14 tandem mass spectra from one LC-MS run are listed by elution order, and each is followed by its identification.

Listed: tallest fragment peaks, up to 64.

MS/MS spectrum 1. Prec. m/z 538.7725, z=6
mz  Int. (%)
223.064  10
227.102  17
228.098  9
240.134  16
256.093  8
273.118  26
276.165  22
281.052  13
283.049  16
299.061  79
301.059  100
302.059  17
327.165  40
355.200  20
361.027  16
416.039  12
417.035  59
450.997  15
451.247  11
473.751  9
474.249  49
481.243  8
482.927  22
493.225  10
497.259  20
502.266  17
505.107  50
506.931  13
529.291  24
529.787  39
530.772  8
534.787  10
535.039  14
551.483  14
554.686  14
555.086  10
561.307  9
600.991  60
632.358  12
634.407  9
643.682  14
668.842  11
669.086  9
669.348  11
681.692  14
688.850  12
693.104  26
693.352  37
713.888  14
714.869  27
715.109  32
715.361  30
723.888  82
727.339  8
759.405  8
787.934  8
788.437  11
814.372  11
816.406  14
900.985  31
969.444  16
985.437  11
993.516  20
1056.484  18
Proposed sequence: SNAVSPTRNEENGAPEKPVEKPHEKPETR - 90%
Ion assignments:
- 256.093: b3-17
- 273.118: b3
- 276.165: y2
- 355.200: int. PEK
- 482.927: y12^3+
- 497.259: y8^2+
- 502.266: y4
- 561.307: y9^2+
- 600.991: y15^3+
- 643.682: y17^3+
- 681.692: y18^3+
- 723.888: y12^2+
- 727.339: int. PTRNEE
- 759.405: y6
- 787.934: y13^2+
- 788.437: y13^2+ 13C
- 900.985: y15^2+
- 993.516: y8

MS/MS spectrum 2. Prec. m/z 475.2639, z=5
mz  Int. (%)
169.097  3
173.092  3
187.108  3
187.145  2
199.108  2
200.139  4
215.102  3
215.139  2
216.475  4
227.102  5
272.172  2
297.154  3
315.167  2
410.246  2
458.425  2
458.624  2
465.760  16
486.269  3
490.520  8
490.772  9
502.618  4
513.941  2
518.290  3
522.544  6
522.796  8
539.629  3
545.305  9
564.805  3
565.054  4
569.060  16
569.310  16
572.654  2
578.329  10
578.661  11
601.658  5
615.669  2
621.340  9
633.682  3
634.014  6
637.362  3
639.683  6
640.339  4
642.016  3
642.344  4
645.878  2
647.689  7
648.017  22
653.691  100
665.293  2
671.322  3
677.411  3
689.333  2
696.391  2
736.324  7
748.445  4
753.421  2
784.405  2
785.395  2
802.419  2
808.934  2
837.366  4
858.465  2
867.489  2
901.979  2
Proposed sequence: VDAKPEVQSQPPRVREQRPR - 90%
Ion assignments:
- 187.108: a2
- 199.108: b4-17^2+
- 200.139: int. AK
- 215.102: b2
- 227.102: int. PE
- 272.172: y2
- 315.167: int. DAK
- 502.618: y12^3+
- 545.305: y13^3+
- 578.329: y14^3+
- 578.661: y14^3+ 13C
- 621.340: y15^3+
- 637.362: y10-17^2+
- 645.878: y10^2+
- 653.691: y16^3+
- 696.391: y17^3+
- 753.421: y12^2+
- 808.934: y13-17^2+
- 858.465: y14-17^2+
Probably mixed in: EAAFRNIK [z=2] - y5 677.411, b6 689.333, y6 748.445, b7 802.419

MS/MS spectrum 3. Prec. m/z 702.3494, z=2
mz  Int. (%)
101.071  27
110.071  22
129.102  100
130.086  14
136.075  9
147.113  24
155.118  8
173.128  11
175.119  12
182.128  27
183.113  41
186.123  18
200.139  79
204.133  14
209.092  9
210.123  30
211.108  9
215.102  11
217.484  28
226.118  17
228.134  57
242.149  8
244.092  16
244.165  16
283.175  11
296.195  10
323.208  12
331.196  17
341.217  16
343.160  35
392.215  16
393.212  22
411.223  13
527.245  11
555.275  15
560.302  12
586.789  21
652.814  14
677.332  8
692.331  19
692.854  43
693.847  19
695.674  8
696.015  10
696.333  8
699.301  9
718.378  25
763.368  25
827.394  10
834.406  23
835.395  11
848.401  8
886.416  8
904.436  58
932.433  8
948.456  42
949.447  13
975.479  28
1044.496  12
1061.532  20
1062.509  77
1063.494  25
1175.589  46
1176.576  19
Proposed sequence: VDQLNAAHYSTGK - 99%
Ion assignments:
- 101.071: immonium Q
- 110.071: immonium H
- 129.102: y1-18
- 130.086: y1-17
- 136.075: immonium Y
- 147.113: y1
- 186.123: y2-18
- 204.133: y2
- 215.102: b2
- 343.160: b3
- 392.215: y4
- 555.275: y5
- 586.789: y11-17^2+
- 652.814: y12^2+
- 692.331: y6
- 763.368: y7
- 834.406: y8
- 948.456: y9
- 1044.496: y10-17
- 1061.532: y10
Probably mixed in: QVISAGEGTTQSPK [z=2] - b2 228.134, y2 244.165, y3 331.196, b3 341.217, y5 560.302, y9 904.436, y11 1062.509, y12 1175.589

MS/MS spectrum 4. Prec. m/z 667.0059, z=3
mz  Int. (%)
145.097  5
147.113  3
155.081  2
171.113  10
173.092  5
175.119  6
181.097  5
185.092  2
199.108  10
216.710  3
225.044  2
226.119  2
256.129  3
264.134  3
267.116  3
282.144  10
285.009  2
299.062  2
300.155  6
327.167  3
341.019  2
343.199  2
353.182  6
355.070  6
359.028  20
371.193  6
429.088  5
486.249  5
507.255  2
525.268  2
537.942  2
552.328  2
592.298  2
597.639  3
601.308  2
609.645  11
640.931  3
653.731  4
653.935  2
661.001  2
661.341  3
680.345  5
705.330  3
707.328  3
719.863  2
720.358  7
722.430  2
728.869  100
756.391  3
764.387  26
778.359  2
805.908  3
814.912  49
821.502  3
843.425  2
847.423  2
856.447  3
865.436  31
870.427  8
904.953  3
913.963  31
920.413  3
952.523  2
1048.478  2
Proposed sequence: ATPTTAPGTSPRANGLAMER - 90%
Ion assignments:
- 145.097: a2
- 155.081: b2-18
- 171.113: int. GL
- 173.092: b2
- 175.119: y1
- 181.097: int. TP-18
- 185.092: int. SP
- 199.108: int. TP
- 226.119: int. APG
- 256.129: int. PGT
- 282.144: int. TPT-18
- 300.155: int. TPT
- 327.167: int. TAPG
- 343.199: a4
- 353.182: b4-18
- 371.193: b4
- 525.268: b6-18
- 592.298: y11-18^2+
- 601.308: y11^2+
- 609.645: y18^3+
- 661.001: precursor-18^3+
- 661.341: precursor-18^3+ 13C
- 680.345: y13^2+
- 719.863: y14-18^2+
- 720.358: y14-17^2+
- 728.869: y14^2+
- 764.387: y15^2+
- 805.908: y16-18^2+
- 814.912: y16^2+
- 865.436: y17^2+
- 904.953: y18-18^2+
- 913.963: y18^2+

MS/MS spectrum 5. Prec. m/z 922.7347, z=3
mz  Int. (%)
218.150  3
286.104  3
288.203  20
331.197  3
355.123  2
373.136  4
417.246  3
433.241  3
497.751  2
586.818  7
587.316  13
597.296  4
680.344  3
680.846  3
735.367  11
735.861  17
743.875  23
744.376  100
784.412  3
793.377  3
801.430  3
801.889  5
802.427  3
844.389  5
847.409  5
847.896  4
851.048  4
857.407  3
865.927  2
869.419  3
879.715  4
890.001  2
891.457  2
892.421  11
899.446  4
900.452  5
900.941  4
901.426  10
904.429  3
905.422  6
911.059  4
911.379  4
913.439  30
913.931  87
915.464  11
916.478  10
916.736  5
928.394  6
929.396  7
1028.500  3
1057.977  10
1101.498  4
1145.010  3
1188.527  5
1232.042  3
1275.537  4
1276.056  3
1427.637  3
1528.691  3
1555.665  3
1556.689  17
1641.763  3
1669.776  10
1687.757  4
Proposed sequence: [Acetyl]-SSSSSSSPKEETYEEDREFESQAK - 90%
Ion assignments:
- 218.150: y2
- 286.104: b3-18
- 373.136: b4-18
- 433.241: y4
- 497.751: y8^2+
- 879.715: y23^3+
- 916.736: precursor-18^3+
- 1057.977: y17^2+
- 1101.498: y18^2+
- 1145.010: y19^2+
- 1188.527: y20^2+
- 1232.042: y21^2+

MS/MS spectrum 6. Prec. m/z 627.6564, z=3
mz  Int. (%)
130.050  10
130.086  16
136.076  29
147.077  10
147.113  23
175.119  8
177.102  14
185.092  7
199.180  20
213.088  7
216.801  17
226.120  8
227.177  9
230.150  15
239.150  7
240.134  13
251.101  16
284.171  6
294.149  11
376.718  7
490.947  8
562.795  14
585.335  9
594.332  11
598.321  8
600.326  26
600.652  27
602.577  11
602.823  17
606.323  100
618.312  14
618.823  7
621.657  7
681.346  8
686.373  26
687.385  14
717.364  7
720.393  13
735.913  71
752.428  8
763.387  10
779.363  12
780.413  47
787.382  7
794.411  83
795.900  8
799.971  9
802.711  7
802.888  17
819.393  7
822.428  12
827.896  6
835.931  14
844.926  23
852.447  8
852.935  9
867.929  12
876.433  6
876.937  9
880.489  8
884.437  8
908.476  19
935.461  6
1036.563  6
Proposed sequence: LLEYLRTRPNDSEM[Oxidation]K - 90%
Ion assignments:
- 130.086: y1-17
- 136.076: immonium Y
- 147.113: y1
- 199.180: a2
- 227.177: b2
- 230.150: y2-64
- 294.149: y2
- 606.323: precursor-64^3+
- 621.657: precursor-18^3+
- 686.373: b11^2+
- 794.411: b13^2+
- 795.900: y13-64^2+
- 827.896: y13^2+
- 867.929: b14^2+
- 884.437: y14^2+

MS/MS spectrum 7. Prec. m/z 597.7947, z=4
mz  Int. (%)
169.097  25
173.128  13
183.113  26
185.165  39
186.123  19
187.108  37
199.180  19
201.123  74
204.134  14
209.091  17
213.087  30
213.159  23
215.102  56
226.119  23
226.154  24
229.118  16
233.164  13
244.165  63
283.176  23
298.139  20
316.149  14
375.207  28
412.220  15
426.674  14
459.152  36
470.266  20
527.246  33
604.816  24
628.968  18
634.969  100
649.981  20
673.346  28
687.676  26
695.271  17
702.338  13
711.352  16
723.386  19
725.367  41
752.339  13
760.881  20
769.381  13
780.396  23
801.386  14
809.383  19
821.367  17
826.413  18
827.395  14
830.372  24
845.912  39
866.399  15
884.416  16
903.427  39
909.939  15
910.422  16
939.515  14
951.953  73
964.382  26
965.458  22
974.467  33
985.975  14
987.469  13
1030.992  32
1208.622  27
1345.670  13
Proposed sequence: VDISAPDMDVHGPDWHLKMPK - 99%
Ion assignments:
- 169.097: int. AP
- 173.128: int. IS-28
- 183.113: int. IS-18
- 187.108: a2
- 201.123: int. IS
- 213.087: int. PD
- 215.102: b2
- 226.154: y2-18
- 229.118: int. DI
- 244.165: y2
- 298.139: int. DIS-18
- 316.149: int. DIS
- 375.207: y3
- 459.152: int. PDMD
- 470.266: y7^2+
- 604.816: y10^2+
- 634.969: y16^3+
- 673.346: y11^2+
- 780.396: y13^2+
- 845.912: y14^2+
- 903.427: y15^2+
- 939.515: y7
- 951.953: y16^2+
- 987.469: y17^2+
- 1030.992: y18^2+
- 1208.622: y10
- 1345.670: y11

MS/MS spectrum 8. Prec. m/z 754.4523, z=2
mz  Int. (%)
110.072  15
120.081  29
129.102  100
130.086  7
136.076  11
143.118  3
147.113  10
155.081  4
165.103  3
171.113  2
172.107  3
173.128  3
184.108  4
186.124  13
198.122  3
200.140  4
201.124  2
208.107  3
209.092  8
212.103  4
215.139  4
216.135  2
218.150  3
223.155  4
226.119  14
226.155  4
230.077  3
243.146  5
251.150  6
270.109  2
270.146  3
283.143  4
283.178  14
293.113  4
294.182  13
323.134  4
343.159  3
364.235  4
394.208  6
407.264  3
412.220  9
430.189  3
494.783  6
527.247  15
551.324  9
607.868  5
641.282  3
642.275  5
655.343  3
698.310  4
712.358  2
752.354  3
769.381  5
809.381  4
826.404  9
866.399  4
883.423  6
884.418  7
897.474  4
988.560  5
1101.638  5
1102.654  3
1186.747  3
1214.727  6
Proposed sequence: KNRIAIYELLFK - 90%
Ion assignments:
- 120.081: immonium F
- 129.102: y1-18
- 130.086: y1-17
- 136.076: immonium Y
- 147.113: y1
- 226.119: b2-17
- 243.146: b2
- 294.182: y2
- 407.264: y3
- 494.783: b8^2+
- 551.324: b9^2+
- 607.868: b10^2+
- 988.560: b8
- 1101.638: b9
- 1214.727: b10

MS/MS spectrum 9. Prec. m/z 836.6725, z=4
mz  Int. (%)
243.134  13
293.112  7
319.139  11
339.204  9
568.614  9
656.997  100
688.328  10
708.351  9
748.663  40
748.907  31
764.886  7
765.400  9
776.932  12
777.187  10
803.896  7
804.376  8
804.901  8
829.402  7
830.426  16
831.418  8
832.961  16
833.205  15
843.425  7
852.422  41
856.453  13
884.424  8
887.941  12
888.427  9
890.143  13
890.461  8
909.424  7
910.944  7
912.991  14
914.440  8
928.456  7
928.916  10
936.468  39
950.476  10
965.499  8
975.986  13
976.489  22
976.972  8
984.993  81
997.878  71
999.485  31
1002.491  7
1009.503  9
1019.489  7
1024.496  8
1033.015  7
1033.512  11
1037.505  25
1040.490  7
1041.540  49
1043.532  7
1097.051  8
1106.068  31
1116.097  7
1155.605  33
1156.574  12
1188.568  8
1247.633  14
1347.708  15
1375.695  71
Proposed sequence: SSASSLNRFSPLQPPAPSGSPSATPLEFDSRR - 90%
Ion assignments:
- 243.134: int. LE
- 339.204: int. PLQ
- 568.614: y16^3+
- 656.997: y19^3+
- 803.896: y15^2+
- 843.425: y16-18^2+
- 852.422: y16^2+
- 887.941: y17^2+
- 936.468: y18^2+
- 950.476: b9
- 975.986: b20-18^2+
- 976.489: b20-17^2+
- 984.993: b20^2+
- 1002.491: y8-17
- 1009.503: a10
- 1019.489: b10-18
- 1033.512: b21^2+
- 1037.505: b10
- 1097.051: y21-17^2+
- 1247.633: b12
- 1347.708: a13
- 1375.695: b13

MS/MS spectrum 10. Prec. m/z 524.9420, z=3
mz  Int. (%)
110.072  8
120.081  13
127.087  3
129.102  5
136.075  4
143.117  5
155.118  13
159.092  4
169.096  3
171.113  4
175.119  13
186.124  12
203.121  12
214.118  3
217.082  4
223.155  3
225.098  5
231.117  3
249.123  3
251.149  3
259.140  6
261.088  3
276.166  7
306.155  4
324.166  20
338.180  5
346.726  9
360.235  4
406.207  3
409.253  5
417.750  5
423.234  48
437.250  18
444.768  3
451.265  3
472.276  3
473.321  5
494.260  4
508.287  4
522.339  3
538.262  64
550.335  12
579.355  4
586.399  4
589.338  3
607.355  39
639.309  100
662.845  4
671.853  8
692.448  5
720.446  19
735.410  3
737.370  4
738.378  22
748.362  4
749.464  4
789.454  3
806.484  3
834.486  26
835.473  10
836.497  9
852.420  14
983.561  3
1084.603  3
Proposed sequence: VMEETFSYLLGRK - 90%
Ion assignments:
- 120.081: immonium F
- 129.102: y1-18
- 136.075: immonium Y
- 203.121: a2
- 231.117: b2
- 360.235: y3
- 473.321: y4
- 586.399: y5
- 662.845: y11-18^2+
- 671.853: y11^2+
- 737.370: y12^2+
- 749.464: y6
- 836.497: y7
- 983.561: y8
- 1084.603: y9
Probably mixed in: VSHLLGINVTDFTR [z=3] - y1 175.119, y2 276.166, b3 324.166, y3 423.234, b4 437.250, y4 538.262, b5 550.335, b6 607.355, y5 639.309, y6 738.378, b8 834.486, y7 852.420

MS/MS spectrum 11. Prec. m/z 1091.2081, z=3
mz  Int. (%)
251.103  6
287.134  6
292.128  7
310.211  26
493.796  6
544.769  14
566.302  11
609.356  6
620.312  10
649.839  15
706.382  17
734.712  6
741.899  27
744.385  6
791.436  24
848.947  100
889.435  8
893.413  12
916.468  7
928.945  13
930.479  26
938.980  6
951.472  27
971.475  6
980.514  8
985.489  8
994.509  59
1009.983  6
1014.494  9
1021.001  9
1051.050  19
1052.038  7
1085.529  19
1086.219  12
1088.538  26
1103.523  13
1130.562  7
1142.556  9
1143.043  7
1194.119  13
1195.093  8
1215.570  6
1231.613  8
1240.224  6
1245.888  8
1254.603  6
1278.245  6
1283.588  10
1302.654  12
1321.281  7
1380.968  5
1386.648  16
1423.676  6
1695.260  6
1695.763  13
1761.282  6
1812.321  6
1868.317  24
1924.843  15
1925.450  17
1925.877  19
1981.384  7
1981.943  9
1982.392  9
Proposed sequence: AVADYVRNIHDTSDLDAIAKDVFQHSQSR - 90%
Ion assignments:
- 848.947: y15-18^2+
- 889.435: b8
- 893.413: b16^2+
- 928.945: b17^2+
- 971.475: y8-17
- 985.489: b18^2+
- 1021.001: b19^2+
- 1085.529: precursor-17^3+
- 1103.523: y9
- 1142.556: b21^2+
- 1231.613: y10
- 1254.603: b11
- 1302.654: y11

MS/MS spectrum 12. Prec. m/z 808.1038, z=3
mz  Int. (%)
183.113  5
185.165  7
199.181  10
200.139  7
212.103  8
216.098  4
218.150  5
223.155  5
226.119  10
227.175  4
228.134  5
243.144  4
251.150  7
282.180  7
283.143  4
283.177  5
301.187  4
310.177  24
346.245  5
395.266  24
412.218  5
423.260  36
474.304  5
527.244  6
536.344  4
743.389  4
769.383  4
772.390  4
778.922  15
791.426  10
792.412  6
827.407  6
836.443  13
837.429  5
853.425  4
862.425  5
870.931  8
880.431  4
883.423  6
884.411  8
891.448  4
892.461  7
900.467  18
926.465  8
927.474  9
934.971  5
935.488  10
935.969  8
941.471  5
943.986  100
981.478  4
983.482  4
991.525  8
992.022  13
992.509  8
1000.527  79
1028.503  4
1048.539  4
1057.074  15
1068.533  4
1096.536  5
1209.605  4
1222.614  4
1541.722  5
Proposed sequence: [Gln->pyro-Glu]-QVVILSQDSFYRVLTSEQKAK - 99%
Ion assignments:
- 183.113: a2
- 199.181: int. IL-28
- 200.139: y2-18
- 216.098: int. SQ
- 218.150: y2
- 227.175: int. IL
- 282.180: a3
- 310.177: b3
- 346.245: y3
- 395.266: a4
- 423.260: b4
- 474.304: y4
- 536.344: b5
- 778.922: y13^2+
- 791.426: y7
- 836.443: y14^2+
- 900.467: y15^2+
- 934.971: y16-18^2+
- 935.488: b9-18
- 943.986: y16^2+
- 991.525: y17-18^2+
- 992.022: y17-17^2+
- 1000.527: y17^2+
- 1057.074: y18^2+

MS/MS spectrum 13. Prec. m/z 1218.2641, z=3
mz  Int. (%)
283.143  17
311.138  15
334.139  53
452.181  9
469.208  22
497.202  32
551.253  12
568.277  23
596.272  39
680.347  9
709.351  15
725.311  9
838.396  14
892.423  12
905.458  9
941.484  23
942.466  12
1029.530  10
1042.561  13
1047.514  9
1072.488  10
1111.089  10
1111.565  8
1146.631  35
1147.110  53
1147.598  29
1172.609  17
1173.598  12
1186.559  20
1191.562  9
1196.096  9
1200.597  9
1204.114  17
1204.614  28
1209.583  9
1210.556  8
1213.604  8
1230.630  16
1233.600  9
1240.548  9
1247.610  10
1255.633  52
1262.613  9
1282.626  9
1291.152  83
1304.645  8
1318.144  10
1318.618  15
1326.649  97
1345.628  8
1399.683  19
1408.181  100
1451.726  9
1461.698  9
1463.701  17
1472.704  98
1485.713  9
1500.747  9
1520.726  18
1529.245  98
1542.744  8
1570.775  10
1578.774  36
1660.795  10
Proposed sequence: GEFYVIEYAACDATYNEIVTFERLRPVNQNK - 90%
Ion assignments:
- 283.143: int. FY-28
- 311.138: int. FY
- 334.139: b3
- 469.208: a4
- 497.202: b4
- 568.277: a5
- 596.272: b5
- 709.351: b6
- 838.396: b7
- 1072.488: b9
- 1111.089: y18^2+
- 1146.631: y19^2+
- 1204.114: y20^2+
- 1204.614: y20^2+ 13C
- 1255.633: y21^2+
- 1282.626: y22-17^2+
- 1291.152: y22^2+
- 1318.144: y23-17^2+
- 1326.649: y23^2+
- 1399.683: y24-17^2+
- 1408.181: y24^2+
- 1463.701: y25-18^2+
- 1472.704: y25^2+
- 1520.726: y26-17^2+
- 1529.245: y26^2+
- 1578.774: y27^2+

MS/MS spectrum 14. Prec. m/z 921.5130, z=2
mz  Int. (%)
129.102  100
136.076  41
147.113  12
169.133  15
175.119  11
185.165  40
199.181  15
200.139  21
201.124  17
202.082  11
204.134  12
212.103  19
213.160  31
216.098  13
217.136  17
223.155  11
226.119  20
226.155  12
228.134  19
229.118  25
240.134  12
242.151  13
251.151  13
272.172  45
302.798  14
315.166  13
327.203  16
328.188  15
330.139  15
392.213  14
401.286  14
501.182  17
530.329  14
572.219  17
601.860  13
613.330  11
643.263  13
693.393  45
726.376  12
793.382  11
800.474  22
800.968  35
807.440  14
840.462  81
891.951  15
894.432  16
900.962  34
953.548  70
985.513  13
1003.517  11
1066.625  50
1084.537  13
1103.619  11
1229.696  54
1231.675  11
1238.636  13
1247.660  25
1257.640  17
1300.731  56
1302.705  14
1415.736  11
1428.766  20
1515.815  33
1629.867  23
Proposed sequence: VLNSQAYLLFYERIL - 99%
Ion assignments:
- 136.076: immonium Y
- 185.165: a2
- 200.139: int. LN-28
- 202.082: int. NS
- 213.160: b2
- 216.098: int. SQ
- 228.134: int. LN
- 315.166: int. LNS
- 327.203: b3
- 330.139: int. NSQ
- 401.286: y3
- 530.329: y4
- 613.330: b6
- 693.393: y5
- 840.462: y6
- 953.548: y7
- 1066.625: y8
- 1229.696: y9
- 1300.731: y10
- 1515.815: y12
- 1629.867: y13

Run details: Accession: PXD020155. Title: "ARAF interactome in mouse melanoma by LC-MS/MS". Organism of origin: Mus musculus. Sample details: strain: NRAS-mutated mouse melanoma cells; material: cultured melanoma cells; medium: HAM F-12 with 10% fetal bovine serum; extract: anti-ARAF immunoprecipitation, on-bead tryptic digest. Enzyme used for proteolysis: trypsin. Instrument: Q Exactive HF-X, HCD.